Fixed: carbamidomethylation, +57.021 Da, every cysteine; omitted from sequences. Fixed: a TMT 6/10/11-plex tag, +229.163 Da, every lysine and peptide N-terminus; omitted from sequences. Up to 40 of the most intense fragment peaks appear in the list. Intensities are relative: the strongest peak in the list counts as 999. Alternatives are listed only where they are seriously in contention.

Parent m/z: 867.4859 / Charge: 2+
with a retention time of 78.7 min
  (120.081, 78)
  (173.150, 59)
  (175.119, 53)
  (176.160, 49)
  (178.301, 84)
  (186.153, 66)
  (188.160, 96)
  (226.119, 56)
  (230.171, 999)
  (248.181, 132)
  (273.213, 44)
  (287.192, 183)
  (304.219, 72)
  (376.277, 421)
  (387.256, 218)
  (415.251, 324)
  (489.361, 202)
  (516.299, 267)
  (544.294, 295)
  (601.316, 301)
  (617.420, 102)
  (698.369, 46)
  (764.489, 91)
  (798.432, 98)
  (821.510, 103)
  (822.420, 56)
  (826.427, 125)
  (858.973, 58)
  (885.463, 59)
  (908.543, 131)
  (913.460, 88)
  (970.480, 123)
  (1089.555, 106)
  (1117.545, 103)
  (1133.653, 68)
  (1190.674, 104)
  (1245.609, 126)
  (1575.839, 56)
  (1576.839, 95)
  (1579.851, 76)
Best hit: GQEGPQSGFQLK
Probability: 99%
PTMs: only the fixed ones
Molecular formula: C71[13C]8H126N18[15N]2O23
Monoisotopic mass: 1732.9514 Da
Precursor mass error: +3.4 ppm
Intensity explained: 84%
Protein: 480-kDa ankyrinG (Ank3, W6PPR4)
Residues: 2691-2702
Observed mass: 1732.957 Da
Residues whose order the peaks leave open: none
Annotation: {"230.171": "whole tag", "376.277": "y1", "415.251": "b2", "601.316": "b4", "544.294": "b3", "516.299": "a3", "387.256": "a2", "489.361": "y2", "287.192": "b1", "908.543": "y6", "1245.609": "b10", "826.427": "b6", "970.480": "b8", "1089.555": "a9", "1190.674": "y9", "821.510": "y5", "1117.545": "b9", "617.420": "y3", "798.432": "a6", "764.489": "y4", "913.460": "b7", "120.081": "Imm-F", "1133.653": "y8", "885.463": "a7", "858.973": "precursor-NH3++", "226.119": "internal PQ", "698.369": "b5"}

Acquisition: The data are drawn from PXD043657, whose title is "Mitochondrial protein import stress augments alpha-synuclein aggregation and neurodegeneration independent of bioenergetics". Sample source (organism): Mus musculus. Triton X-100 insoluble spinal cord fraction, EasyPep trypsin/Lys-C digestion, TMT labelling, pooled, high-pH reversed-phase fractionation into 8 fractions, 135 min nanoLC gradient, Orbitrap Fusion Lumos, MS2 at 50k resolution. The enzyme used for digestion was trypsin. Mass spectrometer: Orbitrap Fusion Lumos.